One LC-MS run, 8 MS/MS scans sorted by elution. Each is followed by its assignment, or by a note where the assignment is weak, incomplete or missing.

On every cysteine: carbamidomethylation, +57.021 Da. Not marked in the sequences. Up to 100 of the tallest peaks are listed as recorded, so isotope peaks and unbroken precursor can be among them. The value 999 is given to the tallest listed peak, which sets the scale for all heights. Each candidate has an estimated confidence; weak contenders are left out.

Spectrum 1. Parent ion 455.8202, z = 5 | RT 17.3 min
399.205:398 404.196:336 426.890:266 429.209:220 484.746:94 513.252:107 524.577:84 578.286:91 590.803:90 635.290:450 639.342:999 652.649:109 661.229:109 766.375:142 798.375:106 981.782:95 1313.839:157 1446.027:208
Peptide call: HLS(ph)QDHTVPGRPAASELHSR [50%]; alternatively HLSQDHT(ph)VPGRPAASELHSR [10%]
Labelled peaks for the first candidate: y12 2+ (639.342), y3 (399.205), b5 (661.229), y11 2+ (590.803)

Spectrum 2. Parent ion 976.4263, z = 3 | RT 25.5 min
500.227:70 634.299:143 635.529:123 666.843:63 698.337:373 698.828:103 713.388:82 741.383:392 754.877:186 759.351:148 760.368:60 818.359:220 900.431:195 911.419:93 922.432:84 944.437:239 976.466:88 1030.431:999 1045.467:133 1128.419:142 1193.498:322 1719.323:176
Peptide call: AGIPQHHPPM(ox)AQNLQYPDDS(ph)DDEKK [90%]
Labelled peaks: y9-H3PO4 (1030.431), b7 (741.383), b13 2+ (698.337), y10-H3PO4 (1193.498), y7-H3PO4 (818.359), b16 2+ (900.431), b14 2+ (754.877), y5 (634.299), y9 (1128.419), a7 (713.388)

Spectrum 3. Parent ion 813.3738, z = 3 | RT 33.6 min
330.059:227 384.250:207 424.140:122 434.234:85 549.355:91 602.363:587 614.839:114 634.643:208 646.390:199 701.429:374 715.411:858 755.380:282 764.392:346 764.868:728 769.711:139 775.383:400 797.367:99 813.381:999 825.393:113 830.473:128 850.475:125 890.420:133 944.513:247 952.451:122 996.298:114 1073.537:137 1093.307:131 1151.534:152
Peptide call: VQRPKEESS(ph)EDENEVSNILR [45%]; alternatively VQRPKEES(ph)SEDENEVSNILR [45%]
Labelled peaks for the first candidate: parent 3+ (813.381), y5 (602.363), y6 (701.429), y8 (944.513), y9 (1073.537), y7 (830.473), b7 2+ (434.234)

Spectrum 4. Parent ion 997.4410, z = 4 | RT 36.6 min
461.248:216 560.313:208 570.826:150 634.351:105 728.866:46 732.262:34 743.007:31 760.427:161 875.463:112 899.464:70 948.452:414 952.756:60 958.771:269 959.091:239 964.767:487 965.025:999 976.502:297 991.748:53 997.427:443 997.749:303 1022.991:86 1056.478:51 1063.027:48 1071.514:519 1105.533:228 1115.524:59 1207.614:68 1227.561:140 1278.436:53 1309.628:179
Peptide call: TGGIGDSRPPSFHPHAGGGS(ph)QENLDNDTETDSLVSAQR [40%]; alternatively TGGIGDS(ph)RPPSFHPHAGGGSQENLDNDTETDSLVSAQR [5%]; alternatively TGGIGDSRPPS(ph)FHPHAGGGSQENLDNDTETDSLVSAQR [5%]
Labelled peaks for the first candidate: y9 (976.502), y10 (1105.533), y4 (461.248), y5 (560.313), b13 (1309.628), y7 (760.427), b25-H3PO4 2+ (1227.561), y8 (875.463), b22-H3PO4 2+ (1056.478)

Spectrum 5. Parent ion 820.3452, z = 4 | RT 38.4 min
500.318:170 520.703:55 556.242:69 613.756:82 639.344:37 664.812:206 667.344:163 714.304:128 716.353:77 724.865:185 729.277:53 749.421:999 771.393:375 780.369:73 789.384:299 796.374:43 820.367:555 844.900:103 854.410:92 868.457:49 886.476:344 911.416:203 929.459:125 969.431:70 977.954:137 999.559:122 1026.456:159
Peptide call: KKSGVS(ph)SDNEDDDDEEDGNYLHPSLFASK [40%]; alternatively KKSGVSS(ph)DNEDDDDEEDGNYLHPSLFASK [40%]; alternatively KKS(ph)GVSSDNEDDDDEEDGNYLHPSLFASK [10%]
Labelled peaks for the first candidate: y7 (749.421), b8-H3PO4 (771.393), y8 (886.476), y14 2+ (789.384), y16 2+ (911.416), y13 2+ (724.865), b5 (500.318), y12 2+ (667.344), y18 2+ (1026.456), y9 (999.559), y15-H2O 2+ (844.900), y13-NH3 2+ (716.353), y14-H2O 2+ (780.369), b13 2+ (729.277), y8-H2O (868.457)

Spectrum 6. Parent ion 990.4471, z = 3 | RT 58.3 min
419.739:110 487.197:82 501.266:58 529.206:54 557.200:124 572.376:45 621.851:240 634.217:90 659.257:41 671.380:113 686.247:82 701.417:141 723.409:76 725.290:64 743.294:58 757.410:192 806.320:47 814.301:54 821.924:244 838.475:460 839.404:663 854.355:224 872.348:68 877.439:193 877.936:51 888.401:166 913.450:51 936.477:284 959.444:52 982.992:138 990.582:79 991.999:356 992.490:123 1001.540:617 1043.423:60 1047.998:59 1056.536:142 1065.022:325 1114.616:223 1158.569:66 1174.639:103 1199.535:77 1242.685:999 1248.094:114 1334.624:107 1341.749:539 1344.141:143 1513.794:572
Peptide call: SVGDES(ph)WEQTQEGDVGALYHEQLALK [65%]; alternatively S(ph)VGDESWEQTQEGDVGALYHEQLALK [25%]
Labelled peaks for the first candidate: y11 (1242.685), y8 (1001.540), y14 (1513.794), y12 (1341.749), y7 (838.475), y19 2+ (1065.022), y17 2+ (936.477), y15 2+ (821.924), y11 2+ (621.851), y9 (1114.616), y16-NH3 2+ (877.439), y14 2+ (757.410), y6 (701.417), y12 2+ (671.380), y7 2+ (419.739), b8-H3PO4 (872.348), y8 2+ (501.266), b7-H3PO4 (743.294), y16-NH3 2+ isotope (877.936), y5 (572.376)

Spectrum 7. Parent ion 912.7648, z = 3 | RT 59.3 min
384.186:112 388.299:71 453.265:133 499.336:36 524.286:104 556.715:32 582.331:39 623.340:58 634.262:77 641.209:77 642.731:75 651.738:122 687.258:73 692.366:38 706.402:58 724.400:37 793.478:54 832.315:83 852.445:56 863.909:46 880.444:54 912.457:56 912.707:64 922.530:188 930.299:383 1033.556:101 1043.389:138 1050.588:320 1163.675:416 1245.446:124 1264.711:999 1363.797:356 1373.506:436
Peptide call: ARS(ph)MDSSDLSDGAVTLQEYLELKK [75%]; alternatively ARSMDS(ph)SDLSDGAVTLQEYLELKK [15%]; alternatively ARSMDSS(ph)DLSDGAVTLQEYLELKK [5%]
Labelled peaks for the first candidate: y10 (1264.711), b13 (1373.506), y9 (1163.675), b8 (930.299), y11 (1363.797), y8 (1050.588), y7 (922.530), b9 (1043.389), b11 (1245.446), b12 2+ (651.738), y8-NH3 (1033.556), b8-H3PO4 (832.315), b5 (641.209), b12-H2O 2+ (642.731), b13 2+ (687.258), y3 (388.299), y6 (793.478), y9 2+ (582.331), b10-H2O 2+ (556.715)

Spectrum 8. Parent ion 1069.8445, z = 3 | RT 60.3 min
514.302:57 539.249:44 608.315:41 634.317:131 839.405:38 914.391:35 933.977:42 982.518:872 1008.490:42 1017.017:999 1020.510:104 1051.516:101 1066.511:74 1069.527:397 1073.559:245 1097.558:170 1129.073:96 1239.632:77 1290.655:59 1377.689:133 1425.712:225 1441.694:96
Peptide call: NLESSTGFQIPS(ph)QELASQIDPQKDIEPR [85%]; alternatively NLESSTGFQIPSQELAS(ph)QIDPQKDIEPR [5%]
Labelled peaks for the first candidate: y18-H3PO4 2+ (1017.017), y8 (982.518), y19-H3PO4 2+ (1073.559), y12 (1425.712), y9 (1097.558), y26-H3PO4 2+ (1441.694), y22-H3PO4 2+ (1239.632), y4 (514.302), y16 2+ (933.977), y17-H2O 2+ (1008.490)

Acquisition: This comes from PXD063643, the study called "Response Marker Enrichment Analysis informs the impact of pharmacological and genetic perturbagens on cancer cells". Organism(s): Homo sapiens. Conditions of this sample: strain: HL-60; material: acute myeloid leukaemia cell line cells; health: acute myeloid leukaemia; treatment: cytarabine; dose: 2 µM; time: 2 h; extract: phosphopeptide enrichment (TiO2). Protease used: trypsin. What were the spectra measured on? Q Exactive.